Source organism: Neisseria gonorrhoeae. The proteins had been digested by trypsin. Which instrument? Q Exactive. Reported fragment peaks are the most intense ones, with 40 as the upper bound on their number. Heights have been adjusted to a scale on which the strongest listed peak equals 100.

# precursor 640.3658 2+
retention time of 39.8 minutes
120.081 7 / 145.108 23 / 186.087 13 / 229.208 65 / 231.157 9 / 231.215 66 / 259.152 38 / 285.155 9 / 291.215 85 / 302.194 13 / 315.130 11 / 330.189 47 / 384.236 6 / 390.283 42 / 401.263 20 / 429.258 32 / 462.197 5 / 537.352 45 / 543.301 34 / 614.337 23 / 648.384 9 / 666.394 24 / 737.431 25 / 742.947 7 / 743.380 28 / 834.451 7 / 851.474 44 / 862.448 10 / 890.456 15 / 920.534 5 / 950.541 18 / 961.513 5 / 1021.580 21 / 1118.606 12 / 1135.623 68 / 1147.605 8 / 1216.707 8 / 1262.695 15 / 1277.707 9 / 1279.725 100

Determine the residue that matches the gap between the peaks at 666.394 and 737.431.
The distance between the peaks is 71.037, which fits the residue mass of alanine (A), 71.037.

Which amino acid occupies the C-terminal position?
Lysine, written K.

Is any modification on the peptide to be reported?
Yes, the peptide carries an iTRAQ 4-plex tag on the N-terminus and an iTRAQ 4-plex tag on K9.

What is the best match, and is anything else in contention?
(itraq4)-NAVNAEFVK(itraq4)
Est. probability: 0.99
Lower-ranked matches: -

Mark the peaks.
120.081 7 immonium F / 145.108 23 intact tag / 186.087 13 int(NA) / 229.208 65 unknown / 231.157 9 a1 / 231.215 66 unknown / 259.152 38 b1 / 285.155 9 int(AVN) / 291.215 85 y1 / 302.194 13 a2 / 315.130 11 int(NAE) / 330.189 47 b2 / 384.236 6 unknown / 390.283 42 y2 / 401.263 20 a3 / 429.258 32 b3 / 462.197 5 int(NAEF) / 537.352 45 y3 / 543.301 34 b4 / 614.337 23 b5 / 648.384 9 y4-18 / 666.394 24 y4 / 737.431 25 y5 / 742.947 7 unknown / 743.380 28 b6 / 834.451 7 y6-17 / 851.474 44 y6 / 862.448 10 a7 / 890.456 15 b7 / 920.534 5 unknown / 950.541 18 y7 / 961.513 5 unknown / 1021.580 21 y8 / 1118.606 12 unknown / 1135.623 68 unknown / 1147.605 8 unknown / 1216.707 8 unknown / 1262.695 15 unknown / 1277.707 9 unknown / 1279.725 100 precursor

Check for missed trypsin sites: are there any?
Zero.

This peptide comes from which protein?
DUF541 domain-containing protein (E8M63_00290, A0A1D3HY54), residues 56 to 64 (other genes whose proteins hold it: 1).

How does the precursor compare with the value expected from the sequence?
With a calculated m/z of 640.3661, the error comes to -0.4 ppm.